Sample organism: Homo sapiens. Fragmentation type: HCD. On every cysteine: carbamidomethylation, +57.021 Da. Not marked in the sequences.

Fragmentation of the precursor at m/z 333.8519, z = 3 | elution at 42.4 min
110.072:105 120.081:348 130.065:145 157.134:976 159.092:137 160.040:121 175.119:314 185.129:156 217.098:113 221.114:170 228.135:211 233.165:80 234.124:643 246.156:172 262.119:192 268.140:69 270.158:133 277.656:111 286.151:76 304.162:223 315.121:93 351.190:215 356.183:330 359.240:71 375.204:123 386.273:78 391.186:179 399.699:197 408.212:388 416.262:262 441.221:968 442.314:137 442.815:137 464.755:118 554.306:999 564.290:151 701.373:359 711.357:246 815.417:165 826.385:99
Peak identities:
m/z 110.072: Imm-H
m/z 120.081: Imm-F
m/z 157.134: a_2
m/z 175.119: y_1
m/z 185.129: b_2
m/z 221.114: y_3(2+)
m/z 228.135: internal-LN
m/z 234.124: internal-NF-28
m/z 262.119: internal-NF
m/z 277.656: y_4(2+)
m/z 286.151: y_2-18
m/z 304.162: y_2
m/z 351.190: y_5(2+)
m/z 375.204: internal-LNF
m/z 399.699: y_6-17(2+)
m/z 408.212: y_6(2+)
m/z 441.221: y_3
m/z 464.755: y_7(2+)
m/z 554.306: y_4
m/z 701.373: y_5
m/z 815.417: y_6
Peptide call: ALNFLHER (prob. 0.99)
Molecular formula: C45H70N14O12
Mass error: +4.1 ppm
Explained intensity: 72%
Cleavages seen: 7 of 7
Protein: Protein kinase C zeta type (PRKCZ, Q05513)
Species: Homo sapiens
Measured neutral mass: 998.534 Da
Residues whose order the peaks leave open: none